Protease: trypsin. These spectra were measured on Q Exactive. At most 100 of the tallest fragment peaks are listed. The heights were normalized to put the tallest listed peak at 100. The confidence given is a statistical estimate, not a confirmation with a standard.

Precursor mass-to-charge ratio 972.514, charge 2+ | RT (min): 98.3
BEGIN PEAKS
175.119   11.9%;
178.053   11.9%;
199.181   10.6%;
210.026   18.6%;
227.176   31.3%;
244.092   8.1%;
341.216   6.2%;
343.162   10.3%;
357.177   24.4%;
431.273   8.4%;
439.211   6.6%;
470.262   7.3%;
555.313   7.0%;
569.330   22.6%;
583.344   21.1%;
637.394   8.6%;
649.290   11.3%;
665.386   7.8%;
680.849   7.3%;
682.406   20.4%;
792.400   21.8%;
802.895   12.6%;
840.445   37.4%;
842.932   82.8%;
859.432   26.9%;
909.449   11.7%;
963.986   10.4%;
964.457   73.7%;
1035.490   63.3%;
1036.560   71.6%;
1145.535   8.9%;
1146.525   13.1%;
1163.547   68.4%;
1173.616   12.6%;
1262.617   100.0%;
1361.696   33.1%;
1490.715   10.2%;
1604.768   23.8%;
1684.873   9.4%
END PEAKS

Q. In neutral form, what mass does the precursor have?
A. (m/z − 1.00728) × 2 = 1943.013 Da.

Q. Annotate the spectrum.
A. 175.12 (y1) | 199.18 (a2) | 227.18 (b2) | 244.09 (internal-NE) | 341.22 (internal-LLN) | 343.16 (internal-NEV) | 357.18 (internal-LNE) | 431.27 (y3) | 470.26 (internal-LLNE) | 583.34 (b5) | 665.39 (b6-NH3) | 682.41 (b6) | 792.40 (y6) | 802.90 (y14²⁺) | 859.43 (y15²⁺) | 964.46 (y8) | 1035.49 (y9) | 1145.54 (y10-H2O) | 1146.53 (y10-NH3) | 1163.55 (y10) | 1262.62 (y11) | 1361.70 (y12) | 1490.72 (y13) | 1604.77 (y14)

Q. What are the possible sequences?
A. ILLNEVVQAGDMTEKQR (0.99)
Probably mixed in: FLPLDGEHPVPMATPAPR, charge 2, m/z 973.01; its peaks: 840.45 (y8) | 909.45 (b8) | 1036.56 (y10) | 1173.62 (y11)